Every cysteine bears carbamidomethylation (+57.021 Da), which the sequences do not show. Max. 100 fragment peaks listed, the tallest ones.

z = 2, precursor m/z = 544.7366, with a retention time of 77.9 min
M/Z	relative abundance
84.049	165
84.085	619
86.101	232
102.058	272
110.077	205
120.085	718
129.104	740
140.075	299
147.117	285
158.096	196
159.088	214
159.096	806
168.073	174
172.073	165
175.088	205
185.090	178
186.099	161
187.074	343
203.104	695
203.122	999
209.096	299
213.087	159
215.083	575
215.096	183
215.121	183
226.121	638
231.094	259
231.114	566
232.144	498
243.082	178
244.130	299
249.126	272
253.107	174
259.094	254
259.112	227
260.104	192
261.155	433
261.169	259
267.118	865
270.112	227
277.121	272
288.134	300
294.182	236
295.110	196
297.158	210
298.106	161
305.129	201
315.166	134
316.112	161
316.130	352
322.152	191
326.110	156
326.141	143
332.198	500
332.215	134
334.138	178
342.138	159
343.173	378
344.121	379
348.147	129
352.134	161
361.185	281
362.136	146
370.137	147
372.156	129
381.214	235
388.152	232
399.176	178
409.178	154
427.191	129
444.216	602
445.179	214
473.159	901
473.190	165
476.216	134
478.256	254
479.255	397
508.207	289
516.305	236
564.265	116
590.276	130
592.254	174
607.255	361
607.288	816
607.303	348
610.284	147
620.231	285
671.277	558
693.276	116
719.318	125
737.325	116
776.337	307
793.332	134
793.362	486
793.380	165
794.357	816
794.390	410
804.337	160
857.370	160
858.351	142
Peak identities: 261.155 (y2 +NK); 332.198 (y3 +A); 479.255 (y4 +F); 794.357 (y7 +GEE); 295.110 (b2 +M(ox)F); 352.134 (b3 +G); 244.130 (y2-NH3); 315.166 (y3-NH3); 231.114 (b2-CH4SO); 288.134 (b3-CH4SO); 267.118 (a2)
Sequence: M(ox)FGEEFANK, probability 90%
Theoretical neutral mass: 1087.4644 Da | Precursor mass error: -5.3 ppm | Bonds covered: 5 of 8 | Observed mass: 1087.459 Da | Residues the ladder does not order: M1-F2, N8-K9

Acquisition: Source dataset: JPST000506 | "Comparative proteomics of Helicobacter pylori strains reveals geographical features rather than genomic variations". The sample: organism: Helicobacter pylori. The proteins were cleaved with trypsin.